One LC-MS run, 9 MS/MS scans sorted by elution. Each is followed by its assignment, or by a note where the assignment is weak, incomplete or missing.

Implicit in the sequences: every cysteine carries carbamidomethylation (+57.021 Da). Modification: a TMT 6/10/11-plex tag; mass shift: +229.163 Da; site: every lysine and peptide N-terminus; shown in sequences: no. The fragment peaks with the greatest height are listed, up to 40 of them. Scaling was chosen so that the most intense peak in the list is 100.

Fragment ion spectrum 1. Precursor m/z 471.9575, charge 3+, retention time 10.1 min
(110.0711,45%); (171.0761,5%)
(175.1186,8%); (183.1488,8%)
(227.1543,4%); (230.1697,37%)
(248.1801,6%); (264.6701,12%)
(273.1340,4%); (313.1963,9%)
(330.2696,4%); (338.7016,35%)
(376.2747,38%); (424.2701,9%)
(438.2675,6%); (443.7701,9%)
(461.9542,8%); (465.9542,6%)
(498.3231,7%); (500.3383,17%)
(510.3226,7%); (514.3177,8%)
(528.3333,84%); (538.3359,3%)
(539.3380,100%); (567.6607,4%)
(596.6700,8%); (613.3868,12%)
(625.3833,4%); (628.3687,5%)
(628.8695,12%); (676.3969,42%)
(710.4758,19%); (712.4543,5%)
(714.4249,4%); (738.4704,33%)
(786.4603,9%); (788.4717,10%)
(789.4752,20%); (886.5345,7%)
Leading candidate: GQLPLYHK [55%]; GQLLPHYK [10%]
Neutral mass: 1412.851 Da
What each peak is under the best match:
(110.0711,45%) (immonium H); (171.0761,5%) (unassigned)
(175.1186,8%) (unassigned); (183.1488,8%) (unassigned)
(227.1543,4%) (unassigned); (230.1697,37%) (tag ion)
(248.1801,6%) (unassigned); (264.6701,12%) (unassigned)
(273.1340,4%) (unassigned); (313.1963,9%) (unassigned)
(330.2696,4%) (unassigned); (338.7016,35%) (y3 2+)
(376.2747,38%) (y1); (424.2701,9%) (unassigned)
(438.2675,6%) (unassigned); (443.7701,9%) (y5 2+)
(461.9542,8%) (unassigned); (465.9542,6%) (p-H2O 3+)
(498.3231,7%) (unassigned); (500.3383,17%) (a3)
(510.3226,7%) (b3-H2O); (514.3177,8%) (unassigned)
(528.3333,84%) (b3); (538.3359,3%) (unassigned)
(539.3380,100%) (unassigned); (567.6607,4%) (unassigned)
(596.6700,8%) (unassigned); (613.3868,12%) (unassigned)
(625.3833,4%) (b4); (628.3687,5%) (unassigned)
(628.8695,12%) (unassigned); (676.3969,42%) (y3)
(710.4758,19%) (a5); (712.4543,5%) (unassigned)
(714.4249,4%) (unassigned); (738.4704,33%) (b5)
(786.4603,9%) (unassigned); (788.4717,10%) (unassigned)
(789.4752,20%) (y4); (886.5345,7%) (y5)

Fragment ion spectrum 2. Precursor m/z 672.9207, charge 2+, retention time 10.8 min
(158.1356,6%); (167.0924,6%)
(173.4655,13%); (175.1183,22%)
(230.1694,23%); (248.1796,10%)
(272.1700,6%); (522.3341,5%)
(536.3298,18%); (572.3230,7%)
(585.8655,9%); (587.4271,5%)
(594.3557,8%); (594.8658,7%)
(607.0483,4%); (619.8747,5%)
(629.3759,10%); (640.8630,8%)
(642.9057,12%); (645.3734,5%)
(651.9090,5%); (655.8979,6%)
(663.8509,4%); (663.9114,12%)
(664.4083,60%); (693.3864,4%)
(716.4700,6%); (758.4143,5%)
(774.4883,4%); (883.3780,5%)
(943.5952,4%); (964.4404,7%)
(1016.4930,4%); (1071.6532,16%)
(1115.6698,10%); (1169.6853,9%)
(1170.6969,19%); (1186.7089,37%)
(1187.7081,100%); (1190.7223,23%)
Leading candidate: KENLQVR [98%]
Theoretical neutral mass: 1343.8291 Da; Protein: Uncharacterized protein (CTHT_0069290, G0SHA3); Neutral mass: 1343.827 Da
What each peak is:
(158.1356,6%) (unassigned); (167.0924,6%) (unassigned)
(173.4655,13%) (unassigned); (175.1183,22%) (y1)
(230.1694,23%) (tag ion); (248.1796,10%) (unassigned)
(272.1700,6%) (unassigned); (522.3341,5%) (unassigned)
(536.3298,18%) (b5 2+); (572.3230,7%) (unassigned)
(585.8655,9%) (b6 2+); (587.4271,5%) (b1)
(594.3557,8%) (unassigned); (594.8658,7%) (unassigned)
(607.0483,4%) (unassigned); (619.8747,5%) (unassigned)
(629.3759,10%) (y5); (640.8630,8%) (unassigned)
(642.9057,12%) (unassigned); (645.3734,5%) (unassigned)
(651.9090,5%) (unassigned); (655.8979,6%) (unassigned)
(663.8509,4%) (unassigned); (663.9114,12%) (p-H2O 2+)
(664.4083,60%) (p-NH3 2+); (693.3864,4%) (unassigned)
(716.4700,6%) (b2); (758.4143,5%) (y6)
(774.4883,4%) (unassigned); (883.3780,5%) (unassigned)
(943.5952,4%) (b4); (964.4404,7%) (unassigned)
(1016.4930,4%) (unassigned); (1071.6532,16%) (b5)
(1115.6698,10%) (unassigned); (1169.6853,9%) (unassigned)
(1170.6969,19%) (unassigned); (1186.7089,37%) (unassigned)
(1187.7081,100%) (unassigned); (1190.7223,23%) (unassigned)

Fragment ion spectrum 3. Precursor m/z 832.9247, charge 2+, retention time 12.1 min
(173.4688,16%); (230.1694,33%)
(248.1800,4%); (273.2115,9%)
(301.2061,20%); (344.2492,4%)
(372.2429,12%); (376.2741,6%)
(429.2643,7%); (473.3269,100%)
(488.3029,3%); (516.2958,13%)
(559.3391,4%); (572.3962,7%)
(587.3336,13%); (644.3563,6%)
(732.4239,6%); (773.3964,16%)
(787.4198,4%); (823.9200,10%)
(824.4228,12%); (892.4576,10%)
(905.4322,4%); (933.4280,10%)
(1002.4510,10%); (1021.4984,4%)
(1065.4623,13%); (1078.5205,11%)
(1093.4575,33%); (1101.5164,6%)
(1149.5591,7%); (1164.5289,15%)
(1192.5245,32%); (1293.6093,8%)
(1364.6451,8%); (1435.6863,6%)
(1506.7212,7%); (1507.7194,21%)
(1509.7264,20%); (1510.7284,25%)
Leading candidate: AAGSAGECCVPK [99%]
Theoretical neutral mass: 1663.8428 Da; Protein: 4a-hydroxytetrahydrobiopterin dehydratase (CTHT_0032640, G0S587); Neutral mass: 1663.835 Da
What each peak is:
(173.4688,16%) (unassigned); (230.1694,33%) (tag ion)
(248.1800,4%) (unassigned); (273.2115,9%) (a1)
(301.2061,20%) (b1); (344.2492,4%) (a2)
(372.2429,12%) (b2); (376.2741,6%) (y1)
(429.2643,7%) (b3); (473.3269,100%) (y2)
(488.3029,3%) (a4); (516.2958,13%) (b4)
(559.3391,4%) (a5); (572.3962,7%) (y3)
(587.3336,13%) (b5); (644.3563,6%) (b6)
(732.4239,6%) (y4); (773.3964,16%) (b7)
(787.4198,4%) (unassigned); (823.9200,10%) (p-H2O 2+)
(824.4228,12%) (p-H2O 2+ isotope); (892.4576,10%) (y5)
(905.4322,4%) (a8); (933.4280,10%) (b8)
(1002.4510,10%) (unassigned); (1021.4984,4%) (y6)
(1065.4623,13%) (a9); (1078.5205,11%) (y7)
(1093.4575,33%) (b9); (1101.5164,6%) (unassigned)
(1149.5591,7%) (y8); (1164.5289,15%) (a10)
(1192.5245,32%) (b10); (1293.6093,8%) (y10)
(1364.6451,8%) (y11); (1435.6863,6%) (unassigned)
(1506.7212,7%) (unassigned); (1507.7194,21%) (unassigned)
(1509.7264,20%) (unassigned); (1510.7284,25%) (unassigned)

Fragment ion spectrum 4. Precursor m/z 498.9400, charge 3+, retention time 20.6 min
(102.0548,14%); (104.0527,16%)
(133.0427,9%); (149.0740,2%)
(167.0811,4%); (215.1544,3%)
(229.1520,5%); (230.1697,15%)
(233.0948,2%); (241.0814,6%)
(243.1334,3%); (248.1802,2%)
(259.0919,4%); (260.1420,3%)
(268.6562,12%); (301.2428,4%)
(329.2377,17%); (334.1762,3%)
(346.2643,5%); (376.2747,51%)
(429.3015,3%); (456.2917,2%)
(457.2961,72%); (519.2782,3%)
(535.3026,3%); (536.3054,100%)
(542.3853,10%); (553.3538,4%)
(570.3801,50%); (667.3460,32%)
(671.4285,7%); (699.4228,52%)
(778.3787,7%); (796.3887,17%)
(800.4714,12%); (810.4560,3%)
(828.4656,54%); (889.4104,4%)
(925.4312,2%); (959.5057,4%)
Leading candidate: VQLEEMCK [99%]
Theoretical neutral mass: 1493.7988 Da; Protein: Alcohol dehydrogenase-like protein (CTHT_0049370, G0SB93); Neutral mass: 1493.798 Da
What each peak is:
(102.0548,14%) (immonium E); (104.0527,16%) (immonium M)
(133.0427,9%) (immonium C(cam)); (149.0740,2%) (unassigned)
(167.0811,4%) (unassigned); (215.1544,3%) (unassigned)
(229.1520,5%) (unassigned); (230.1697,15%) (tag ion)
(233.0948,2%) (unassigned); (241.0814,6%) (internal-EE-H2O)
(243.1334,3%) (internal-LE); (248.1802,2%) (unassigned)
(259.0919,4%) (internal-EE); (260.1420,3%) (y2-NH3 2+)
(268.6562,12%) (y2 2+); (301.2428,4%) (a1)
(329.2377,17%) (b1); (334.1762,3%) (y3 2+)
(346.2643,5%) (unassigned); (376.2747,51%) (y1)
(429.3015,3%) (a2); (456.2917,2%) (unassigned)
(457.2961,72%) (b2); (519.2782,3%) (y2-NH3)
(535.3026,3%) (unassigned); (536.3054,100%) (y2)
(542.3853,10%) (a3); (553.3538,4%) (b3-NH3)
(570.3801,50%) (b3); (667.3460,32%) (y3)
(671.4285,7%) (a4); (699.4228,52%) (b4)
(778.3787,7%) (y4-H2O); (796.3887,17%) (y4)
(800.4714,12%) (a5); (810.4560,3%) (b5-H2O)
(828.4656,54%) (b5); (889.4104,4%) (unassigned)
(925.4312,2%) (y5); (959.5057,4%) (b6)

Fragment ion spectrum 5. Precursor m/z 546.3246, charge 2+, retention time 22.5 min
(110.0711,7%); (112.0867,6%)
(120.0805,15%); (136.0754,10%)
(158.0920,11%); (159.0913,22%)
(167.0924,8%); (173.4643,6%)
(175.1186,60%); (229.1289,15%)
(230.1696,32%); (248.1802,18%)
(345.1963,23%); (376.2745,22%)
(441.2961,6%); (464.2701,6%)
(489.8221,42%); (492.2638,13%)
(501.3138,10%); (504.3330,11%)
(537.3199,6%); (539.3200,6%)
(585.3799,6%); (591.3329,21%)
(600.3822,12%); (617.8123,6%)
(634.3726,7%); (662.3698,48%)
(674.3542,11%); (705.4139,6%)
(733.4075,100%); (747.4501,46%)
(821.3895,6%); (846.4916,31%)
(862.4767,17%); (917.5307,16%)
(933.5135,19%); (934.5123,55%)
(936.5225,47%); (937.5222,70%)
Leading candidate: DFVAAIAR [99%]
Theoretical neutral mass: 1090.6338 Da; Protein: Uncharacterized protein (CTHT_0062840, G0SE84); Neutral mass: 1090.635 Da
What each peak is:
(110.0711,7%) (unassigned); (112.0867,6%) (immonium R-NH3)
(120.0805,15%) (immonium F); (136.0754,10%) (unassigned)
(158.0920,11%) (y1-NH3); (159.0913,22%) (unassigned)
(167.0924,8%) (unassigned); (173.4643,6%) (unassigned)
(175.1186,60%) (y1); (229.1289,15%) (y2-NH3)
(230.1696,32%) (tag ion); (248.1802,18%) (unassigned)
(345.1963,23%) (b1); (376.2745,22%) (unassigned)
(441.2961,6%) (unassigned); (464.2701,6%) (a2)
(489.8221,42%) (unassigned); (492.2638,13%) (b2)
(501.3138,10%) (y5); (504.3330,11%) (unassigned)
(537.3199,6%) (p-H2O 2+); (539.3200,6%) (unassigned)
(585.3799,6%) (unassigned); (591.3329,21%) (b3)
(600.3822,12%) (y6); (617.8123,6%) (unassigned)
(634.3726,7%) (a4); (662.3698,48%) (b4)
(674.3542,11%) (unassigned); (705.4139,6%) (a5)
(733.4075,100%) (b5); (747.4501,46%) (y7)
(821.3895,6%) (unassigned); (846.4916,31%) (b6)
(862.4767,17%) (unassigned); (917.5307,16%) (b7)
(933.5135,19%) (unassigned); (934.5123,55%) (unassigned)
(936.5225,47%) (unassigned); (937.5222,70%) (unassigned)

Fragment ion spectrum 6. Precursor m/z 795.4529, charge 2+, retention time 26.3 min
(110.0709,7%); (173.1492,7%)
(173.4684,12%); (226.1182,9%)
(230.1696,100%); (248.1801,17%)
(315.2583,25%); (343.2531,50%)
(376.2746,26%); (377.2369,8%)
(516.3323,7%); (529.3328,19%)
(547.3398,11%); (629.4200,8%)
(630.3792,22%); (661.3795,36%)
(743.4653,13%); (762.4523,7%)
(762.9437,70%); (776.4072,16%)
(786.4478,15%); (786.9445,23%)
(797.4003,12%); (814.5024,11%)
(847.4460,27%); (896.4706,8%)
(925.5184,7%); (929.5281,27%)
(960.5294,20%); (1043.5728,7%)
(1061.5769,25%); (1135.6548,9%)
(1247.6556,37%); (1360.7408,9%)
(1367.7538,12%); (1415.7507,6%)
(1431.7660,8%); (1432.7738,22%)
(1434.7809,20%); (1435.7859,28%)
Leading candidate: IWTLADNGNK [99%]
Theoretical neutral mass: 1588.8979 Da; Protein: Actin cytoskeleton-regulatory complex protein PAN1 (CTHT_0023240, G0S4R3); Neutral mass: 1588.891 Da
What each peak is:
(110.0709,7%) (unassigned); (173.1492,7%) (unassigned)
(173.4684,12%) (unassigned); (226.1182,9%) (unassigned)
(230.1696,100%) (tag ion); (248.1801,17%) (unassigned)
(315.2583,25%) (a1); (343.2531,50%) (b1)
(376.2746,26%) (y1); (377.2369,8%) (unassigned)
(516.3323,7%) (unassigned); (529.3328,19%) (b2)
(547.3398,11%) (y3); (629.4200,8%) (unassigned)
(630.3792,22%) (b3); (661.3795,36%) (y4)
(743.4653,13%) (b4); (762.4523,7%) (unassigned)
(762.9437,70%) (unassigned); (776.4072,16%) (y5)
(786.4478,15%) (p-H2O 2+); (786.9445,23%) (p-NH3 2+)
(797.4003,12%) (unassigned); (814.5024,11%) (b5)
(847.4460,27%) (y6); (896.4706,8%) (unassigned)
(925.5184,7%) (unassigned); (929.5281,27%) (b6)
(960.5294,20%) (y7); (1043.5728,7%) (b7)
(1061.5769,25%) (y8); (1135.6548,9%) (unassigned)
(1247.6556,37%) (y9); (1360.7408,9%) (unassigned)
(1367.7538,12%) (unassigned); (1415.7507,6%) (unassigned)
(1431.7660,8%) (unassigned); (1432.7738,22%) (unassigned)
(1434.7809,20%) (unassigned); (1435.7859,28%) (unassigned)

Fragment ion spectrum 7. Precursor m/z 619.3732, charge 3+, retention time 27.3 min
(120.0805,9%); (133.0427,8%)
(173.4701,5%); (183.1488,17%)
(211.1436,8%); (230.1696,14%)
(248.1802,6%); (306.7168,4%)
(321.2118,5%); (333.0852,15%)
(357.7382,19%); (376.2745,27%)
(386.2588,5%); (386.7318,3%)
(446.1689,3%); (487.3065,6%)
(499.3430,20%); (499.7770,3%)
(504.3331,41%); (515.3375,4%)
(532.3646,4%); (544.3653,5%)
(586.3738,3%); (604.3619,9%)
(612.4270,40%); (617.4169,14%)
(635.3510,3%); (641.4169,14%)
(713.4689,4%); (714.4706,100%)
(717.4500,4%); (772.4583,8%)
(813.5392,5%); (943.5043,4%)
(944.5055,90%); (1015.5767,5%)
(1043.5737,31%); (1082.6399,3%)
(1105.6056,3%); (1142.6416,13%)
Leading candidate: GVLLCGDVVPIQK [99%]
Theoretical neutral mass: 1855.1007 Da; Protein: non-specific serine/threonine protein kinase (CTHT_0025530, G0S601); Neutral mass: 1855.098 Da
What each peak is:
(120.0805,9%) (unassigned); (133.0427,8%) (immonium C(cam))
(173.4701,5%) (unassigned); (183.1488,17%) (internal-PI-CO)
(211.1436,8%) (internal-PI); (230.1696,14%) (tag ion)
(248.1802,6%) (unassigned); (306.7168,4%) (unassigned)
(321.2118,5%) (unassigned); (333.0852,15%) (internal-CGD)
(357.7382,19%) (y4 2+); (376.2745,27%) (y1)
(386.2588,5%) (b2); (386.7318,3%) (unassigned)
(446.1689,3%) (internal-LCGD); (487.3065,6%) (y2-NH3)
(499.3430,20%) (b3); (499.7770,3%) (unassigned)
(504.3331,41%) (y2); (515.3375,4%) (unassigned)
(532.3646,4%) (unassigned); (544.3653,5%) (unassigned)
(586.3738,3%) (unassigned); (604.3619,9%) (unassigned)
(612.4270,40%) (b4); (617.4169,14%) (y3)
(635.3510,3%) (unassigned); (641.4169,14%) (unassigned)
(713.4689,4%) (unassigned); (714.4706,100%) (y4)
(717.4500,4%) (unassigned); (772.4583,8%) (b5)
(813.5392,5%) (y5); (943.5043,4%) (unassigned)
(944.5055,90%) (b7); (1015.5767,5%) (a8)
(1043.5737,31%) (b8); (1082.6399,3%) (unassigned)
(1105.6056,3%) (unassigned); (1142.6416,13%) (b9)

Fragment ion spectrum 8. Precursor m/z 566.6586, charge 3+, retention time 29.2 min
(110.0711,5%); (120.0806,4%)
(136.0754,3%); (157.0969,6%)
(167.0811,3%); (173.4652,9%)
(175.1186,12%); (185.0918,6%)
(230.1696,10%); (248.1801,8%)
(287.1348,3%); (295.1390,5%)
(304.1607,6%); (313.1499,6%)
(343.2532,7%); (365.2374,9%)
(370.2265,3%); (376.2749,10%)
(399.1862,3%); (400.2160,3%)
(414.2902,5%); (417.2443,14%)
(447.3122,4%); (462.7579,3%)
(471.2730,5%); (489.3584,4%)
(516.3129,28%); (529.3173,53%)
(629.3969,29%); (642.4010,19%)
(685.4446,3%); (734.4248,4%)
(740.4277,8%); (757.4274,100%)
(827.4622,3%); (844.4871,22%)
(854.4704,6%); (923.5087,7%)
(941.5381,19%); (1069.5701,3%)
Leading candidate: LADIDPSQLVIER [99%]
Theoretical neutral mass: 1696.9562 Da; Protein: Branched-chain-amino-acid aminotransferase (CTHT_0042870, G0SAN1); Neutral mass: 1696.954 Da
What each peak is:
(110.0711,5%) (unassigned); (120.0806,4%) (unassigned)
(136.0754,3%) (unassigned); (157.0969,6%) (internal-PS-CO)
(167.0811,3%) (internal-PS-H2O); (173.4652,9%) (unassigned)
(175.1186,12%) (y1); (185.0918,6%) (internal-PS)
(230.1696,10%) (tag ion); (248.1801,8%) (unassigned)
(287.1348,3%) (y2-NH3); (295.1390,5%) (internal-PSQ-H2O)
(304.1607,6%) (y2); (313.1499,6%) (internal-PSQ)
(343.2532,7%) (b1); (365.2374,9%) (unassigned)
(370.2265,3%) (y6-H2O 2+); (376.2749,10%) (unassigned)
(399.1862,3%) (unassigned); (400.2160,3%) (y3-NH3)
(414.2902,5%) (b2); (417.2443,14%) (y3)
(447.3122,4%) (unassigned); (462.7579,3%) (y8-NH3 2+)
(471.2730,5%) (y8 2+); (489.3584,4%) (unassigned)
(516.3129,28%) (y4); (529.3173,53%) (b3)
(629.3969,29%) (y5); (642.4010,19%) (b4)
(685.4446,3%) (unassigned); (734.4248,4%) (unassigned)
(740.4277,8%) (y6-NH3); (757.4274,100%) (b5)
(827.4622,3%) (y7-NH3); (844.4871,22%) (y7)
(854.4704,6%) (unassigned); (923.5087,7%) (b7-H2O)
(941.5381,19%) (y8); (1069.5701,3%) (b8)

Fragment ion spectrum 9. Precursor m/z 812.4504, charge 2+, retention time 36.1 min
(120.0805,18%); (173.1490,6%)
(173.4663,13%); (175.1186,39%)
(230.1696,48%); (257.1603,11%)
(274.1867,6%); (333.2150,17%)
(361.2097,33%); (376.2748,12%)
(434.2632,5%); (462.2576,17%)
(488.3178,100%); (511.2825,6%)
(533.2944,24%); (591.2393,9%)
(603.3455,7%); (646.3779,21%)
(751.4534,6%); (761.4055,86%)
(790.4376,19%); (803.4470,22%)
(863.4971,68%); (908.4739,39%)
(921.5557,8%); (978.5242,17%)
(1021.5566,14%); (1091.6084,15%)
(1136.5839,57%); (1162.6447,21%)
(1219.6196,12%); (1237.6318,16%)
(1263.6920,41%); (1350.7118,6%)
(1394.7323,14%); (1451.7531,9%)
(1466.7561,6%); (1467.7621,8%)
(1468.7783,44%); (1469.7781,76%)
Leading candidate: MTALDFIDTIVR [99%]
Theoretical neutral mass: 1622.8905 Da; Protein: Elongation factor 3 (CTHT_0030910, G0S468); Neutral mass: 1622.886 Da
What each peak is:
(120.0805,18%) (immonium F); (173.1490,6%) (unassigned)
(173.4663,13%) (unassigned); (175.1186,39%) (y1)
(230.1696,48%) (tag ion); (257.1603,11%) (y2-NH3)
(274.1867,6%) (y2); (333.2150,17%) (a1)
(361.2097,33%) (b1); (376.2748,12%) (unassigned)
(434.2632,5%) (a2); (462.2576,17%) (b2)
(488.3178,100%) (y4); (511.2825,6%) (unassigned)
(533.2944,24%) (b3); (591.2393,9%) (unassigned)
(603.3455,7%) (y5); (646.3779,21%) (b4)
(751.4534,6%) (unassigned); (761.4055,86%) (b5)
(790.4376,19%) (unassigned); (803.4470,22%) (p-H2O 2+)
(863.4971,68%) (y7); (908.4739,39%) (b6)
(921.5557,8%) (unassigned); (978.5242,17%) (y8)
(1021.5566,14%) (b7); (1091.6084,15%) (y9)
(1136.5839,57%) (b8); (1162.6447,21%) (y10)
(1219.6196,12%) (b9-H2O); (1237.6318,16%) (b9)
(1263.6920,41%) (y11); (1350.7118,6%) (b10)
(1394.7323,14%) (unassigned); (1451.7531,9%) (unassigned)
(1466.7561,6%) (unassigned); (1467.7621,8%) (unassigned)
(1468.7783,44%) (unassigned); (1469.7781,76%) (unassigned)

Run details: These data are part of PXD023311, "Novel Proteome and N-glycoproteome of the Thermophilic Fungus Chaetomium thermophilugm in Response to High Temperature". The sample derives from Thermochaetoides thermophila. Sample conditions: strain: CGMCC 3.17990; material: mycelium; medium: CCM medium; time: 3 days growth; temperature: 30, 50 and 55 °C mixed in one TMT set; fraction: 16. Peptides were produced with trypsin as the protease. The fragmentation method was HCD, and the measurements were made on Q Exactive Plus.